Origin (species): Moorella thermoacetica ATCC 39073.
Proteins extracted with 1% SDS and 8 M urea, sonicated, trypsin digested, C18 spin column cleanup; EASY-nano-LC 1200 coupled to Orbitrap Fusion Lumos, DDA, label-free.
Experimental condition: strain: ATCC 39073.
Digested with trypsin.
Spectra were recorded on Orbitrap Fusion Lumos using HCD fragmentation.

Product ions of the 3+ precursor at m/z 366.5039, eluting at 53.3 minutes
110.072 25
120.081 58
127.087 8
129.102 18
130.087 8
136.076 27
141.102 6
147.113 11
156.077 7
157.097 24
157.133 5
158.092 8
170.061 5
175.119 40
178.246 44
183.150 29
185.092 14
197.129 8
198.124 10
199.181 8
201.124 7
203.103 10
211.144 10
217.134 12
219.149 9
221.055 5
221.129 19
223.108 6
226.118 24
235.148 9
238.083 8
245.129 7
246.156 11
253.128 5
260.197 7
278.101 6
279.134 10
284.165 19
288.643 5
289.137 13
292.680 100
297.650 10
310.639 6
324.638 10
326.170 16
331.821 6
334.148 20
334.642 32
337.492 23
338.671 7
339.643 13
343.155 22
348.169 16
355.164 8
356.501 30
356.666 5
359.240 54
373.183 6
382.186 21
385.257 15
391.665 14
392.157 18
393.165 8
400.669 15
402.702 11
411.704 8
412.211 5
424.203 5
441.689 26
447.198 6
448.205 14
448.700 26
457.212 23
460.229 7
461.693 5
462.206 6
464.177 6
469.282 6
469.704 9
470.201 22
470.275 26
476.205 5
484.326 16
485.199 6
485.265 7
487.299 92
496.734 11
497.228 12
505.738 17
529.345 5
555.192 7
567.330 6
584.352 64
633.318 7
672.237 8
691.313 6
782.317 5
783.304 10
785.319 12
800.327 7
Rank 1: SPLDINIC[+57.0215]K plus a calcium ion in place of two protons (+37.947 Da), site not determined
Match probability: 0.35
Measured neutral mass: 1096.490 Da
Ions assigned: 448.70 y7-NH3(2+); 157.10 a2; 337.49 y8(3+); 457.21 y7(2+); 129.10 y1-H2O; 392.16 y6-NH3(2+); 505.74 y8(2+); 400.67 y6(2+); 391.67 y6-H2O(2+); 185.09 b2; 448.21 y7-H2O(2+); 497.23 y8-NH3(2+); 147.11 y1; 496.73 y8-H2O(2+); 783.30 y6-NH3; 130.09 y1-NH3; 800.33 y6; 782.32 y6-H2O